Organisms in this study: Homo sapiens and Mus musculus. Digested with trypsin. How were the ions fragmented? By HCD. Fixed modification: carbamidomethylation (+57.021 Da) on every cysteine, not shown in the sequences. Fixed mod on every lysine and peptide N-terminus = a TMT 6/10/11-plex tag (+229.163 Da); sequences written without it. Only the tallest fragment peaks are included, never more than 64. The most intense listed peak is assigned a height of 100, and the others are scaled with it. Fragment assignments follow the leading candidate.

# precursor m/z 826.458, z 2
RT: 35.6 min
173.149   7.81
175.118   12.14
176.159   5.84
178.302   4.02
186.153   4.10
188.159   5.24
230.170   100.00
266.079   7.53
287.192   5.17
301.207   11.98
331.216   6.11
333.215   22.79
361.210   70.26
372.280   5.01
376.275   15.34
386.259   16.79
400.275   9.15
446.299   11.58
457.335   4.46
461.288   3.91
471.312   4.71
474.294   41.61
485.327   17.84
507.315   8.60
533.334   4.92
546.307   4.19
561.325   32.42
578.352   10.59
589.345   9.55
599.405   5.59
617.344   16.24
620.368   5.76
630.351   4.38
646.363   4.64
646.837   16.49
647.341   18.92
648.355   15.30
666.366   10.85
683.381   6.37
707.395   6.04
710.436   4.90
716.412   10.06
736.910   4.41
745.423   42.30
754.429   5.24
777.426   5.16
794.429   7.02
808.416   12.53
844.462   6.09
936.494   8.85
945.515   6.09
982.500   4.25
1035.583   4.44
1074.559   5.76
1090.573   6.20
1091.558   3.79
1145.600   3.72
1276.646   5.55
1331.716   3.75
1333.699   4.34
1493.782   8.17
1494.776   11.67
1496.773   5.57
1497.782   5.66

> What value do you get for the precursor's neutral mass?
Neutral mass = 2 × (m/z − 1.00728) = 1650.901 Da.

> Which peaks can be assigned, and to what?
376.28 y1 +K, 507.32 y2 +M, 578.35 y3 +A, 707.40 y4 +E, 936.49 y6 +QT, 331.22 b1 +T, 546.31 b4 +GTG, 617.34 b5 +A, 716.41 b6 +V, 844.46 b7 +Q, 945.52 b8 +T, 1074.56 b9 +E, 1145.60 b10 +A, 1276.65 b11 +M, 561.33 y3-NH3, 461.29 a3, 589.35 a5, 230.17 intact tag

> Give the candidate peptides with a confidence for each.
TGTGAVQTEAMK [secure, 99%]

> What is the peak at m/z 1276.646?
Peak at m/z 1276.646, assigned b11: the first 11 residues (TGTGAVQTEAM), charge 1+.

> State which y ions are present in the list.
y1, y2, y3, y4 and y6.